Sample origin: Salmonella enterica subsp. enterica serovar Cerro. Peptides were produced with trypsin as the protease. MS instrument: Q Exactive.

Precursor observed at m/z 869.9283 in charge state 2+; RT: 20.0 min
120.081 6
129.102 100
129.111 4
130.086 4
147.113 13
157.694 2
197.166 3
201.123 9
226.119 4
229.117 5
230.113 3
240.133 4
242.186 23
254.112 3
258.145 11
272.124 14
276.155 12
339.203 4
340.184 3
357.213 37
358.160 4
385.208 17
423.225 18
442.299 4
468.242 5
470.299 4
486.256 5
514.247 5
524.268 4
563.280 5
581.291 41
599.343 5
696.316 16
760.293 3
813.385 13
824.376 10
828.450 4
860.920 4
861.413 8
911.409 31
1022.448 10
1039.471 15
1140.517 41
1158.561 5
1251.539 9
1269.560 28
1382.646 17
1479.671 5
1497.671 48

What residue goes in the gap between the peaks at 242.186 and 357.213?
The distance between the peaks is 115.027, which fits the residue mass of aspartate (D), 115.027.

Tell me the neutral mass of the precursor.
1737.842 Da, which is the difference m/z − 1.00728 multiplied by 2.

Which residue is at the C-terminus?
Lysine, i.e. K.

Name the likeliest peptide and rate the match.
LKDLETQSQDGTFEK (99%)

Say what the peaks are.
m/z 129.102: y1-18
m/z 1497.671: y13
m/z 1140.517: y10
m/z 581.291: y5
m/z 357.213: b3
m/z 911.409: y8
m/z 1269.560: y11
m/z 242.186: b2
m/z 423.225: y3
m/z 1382.646: y12
m/z 696.316: y6
m/z 1039.471: y9
m/z 147.113: y1
m/z 813.385: y14^2
m/z 276.155: y2
m/z 258.145: y2-18
m/z 1022.448: y9-17
m/z 824.376: y7
m/z 1251.539: y11-18
m/z 201.123: internal-DL-28
m/z 861.413: precursor-17^2
m/z 120.081: F immonium
m/z 229.117: internal-DL
m/z 486.256: internal-KDLE
m/z 1158.561: b10
m/z 1479.671: y13-18
m/z 563.280: y5-18
m/z 599.343: b5
m/z 339.203: b3-18
m/z 358.160: internal-DLE
m/z 860.920: precursor-18^2
m/z 470.299: b4
m/z 828.450: b7
m/z 442.299: a4
m/z 130.086: y1-17
m/z 524.268: y4
m/z 230.113: internal-TQ
m/z 340.184: b3-17

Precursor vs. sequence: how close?
The error is 0.0 ppm relative to the theoretical m/z of 869.9283.